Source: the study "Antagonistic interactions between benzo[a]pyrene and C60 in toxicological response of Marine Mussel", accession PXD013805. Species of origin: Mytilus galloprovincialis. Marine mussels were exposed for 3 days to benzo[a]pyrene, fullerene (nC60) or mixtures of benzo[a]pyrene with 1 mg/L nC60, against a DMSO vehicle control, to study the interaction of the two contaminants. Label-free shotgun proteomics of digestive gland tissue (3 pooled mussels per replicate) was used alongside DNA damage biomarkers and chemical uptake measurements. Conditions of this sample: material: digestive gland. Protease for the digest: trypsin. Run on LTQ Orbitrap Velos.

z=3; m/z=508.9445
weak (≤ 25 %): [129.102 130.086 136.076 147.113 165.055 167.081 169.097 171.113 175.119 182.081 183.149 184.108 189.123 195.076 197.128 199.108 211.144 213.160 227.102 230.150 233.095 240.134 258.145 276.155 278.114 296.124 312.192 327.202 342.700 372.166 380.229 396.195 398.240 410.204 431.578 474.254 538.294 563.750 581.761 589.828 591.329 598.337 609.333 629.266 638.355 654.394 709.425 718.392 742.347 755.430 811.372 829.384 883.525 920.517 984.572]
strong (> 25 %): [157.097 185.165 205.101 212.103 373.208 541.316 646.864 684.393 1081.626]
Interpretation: TMPNPTKAPITPEK 99%
PTMs: none
Formula: C67H113N17O21S
Calculated mass: 1523.8018 Da
Precursor mass error: +6.5 ppm
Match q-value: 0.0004
Neutral mass: 1523.812 Da
Identified fragments:
  129.102 y(1)-H2O
  130.086 y(1)-NH3
  147.113 y(1)
  169.097 internal-AP
  171.113 internal-PT-CO
  183.149 internal-PI-CO
  184.108 internal-PN-CO
  199.108 internal-PT
  205.101 a(2)
  211.144 internal-PI
  212.103 internal-PN
  227.102 internal-PE
  230.150 internal-TK
  233.095 b(2)
  258.145 y(2)-H2O
  276.155 y(2)
  312.192 internal-PIT
  327.202 internal-PTK
  342.700 y(6)²⁺
  373.208 y(3)
  398.240 internal-PTKA
  410.204 internal-PNPT
  431.578 y(12)³⁺
  474.254 y(4)
  541.316 y(10)²⁺
  589.828 y(11)-NH3²⁺
  598.337 y(11)²⁺
  609.333 internal-PNPTKA
  638.355 y(12)-NH3²⁺
  646.864 y(12)²⁺
  684.393 y(6)
  755.430 y(7)
  883.525 y(8)
  984.572 y(9)
  1081.626 y(10)